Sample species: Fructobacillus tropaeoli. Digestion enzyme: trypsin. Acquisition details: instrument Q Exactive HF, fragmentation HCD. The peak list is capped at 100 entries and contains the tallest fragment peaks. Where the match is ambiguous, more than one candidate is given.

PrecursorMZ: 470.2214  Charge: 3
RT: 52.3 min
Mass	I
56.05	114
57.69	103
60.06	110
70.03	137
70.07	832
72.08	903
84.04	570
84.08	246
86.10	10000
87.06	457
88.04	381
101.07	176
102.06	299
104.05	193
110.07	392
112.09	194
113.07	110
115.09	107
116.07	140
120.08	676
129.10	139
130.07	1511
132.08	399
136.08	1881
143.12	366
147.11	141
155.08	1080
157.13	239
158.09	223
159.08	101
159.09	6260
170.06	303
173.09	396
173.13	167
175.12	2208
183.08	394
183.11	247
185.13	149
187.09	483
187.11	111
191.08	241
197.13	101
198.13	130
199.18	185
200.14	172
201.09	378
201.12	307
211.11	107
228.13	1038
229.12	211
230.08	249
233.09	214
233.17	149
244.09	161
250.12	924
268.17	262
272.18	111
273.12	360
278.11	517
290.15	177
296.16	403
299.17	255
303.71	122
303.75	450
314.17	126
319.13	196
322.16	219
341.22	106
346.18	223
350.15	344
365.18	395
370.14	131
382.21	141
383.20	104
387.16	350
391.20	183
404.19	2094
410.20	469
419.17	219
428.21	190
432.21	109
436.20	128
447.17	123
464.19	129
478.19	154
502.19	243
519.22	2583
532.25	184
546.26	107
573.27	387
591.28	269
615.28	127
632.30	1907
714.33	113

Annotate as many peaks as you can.
175.12: y1+
290.15: y2+
404.19: y3+
519.22: y4+
632.30: y5+
201.09: b2+
314.17: b3+
428.21: b4+
591.28: b5+
158.09: y1-NH3+
273.12: y2-NH3+
387.16: y3-NH3+
502.19: y4-NH3+
615.28: y5-NH3+
183.08: b2-H2O+
296.16: b3-H2O+
410.20: b4-H2O+
573.27: b5-H2O+
102.06: a1+
173.09: a2+
157.13: int. AL-CO
185.13: int. AL
200.14: int. LN-CO
201.12: int. LD-CO
228.13: int. LN
229.12: int. LD
230.08: int. DN
250.12: int. NY-CO
278.11: int. NY
299.17: int. ALN
322.16: int. YW-CO
350.15: int. YW
391.20: int. LNY
464.19: int. NYW
84.04: immonium E-H2O
86.10: immonium L/I
87.06: immonium N
88.04: immonium D
112.09: immonium R-NH3
136.08: immonium Y
159.09: immonium W

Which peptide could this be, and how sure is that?
* EALNYWLDNDR, 99%

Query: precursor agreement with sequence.
With a calculated m/z of 470.2212, the error comes to +0.3 ppm.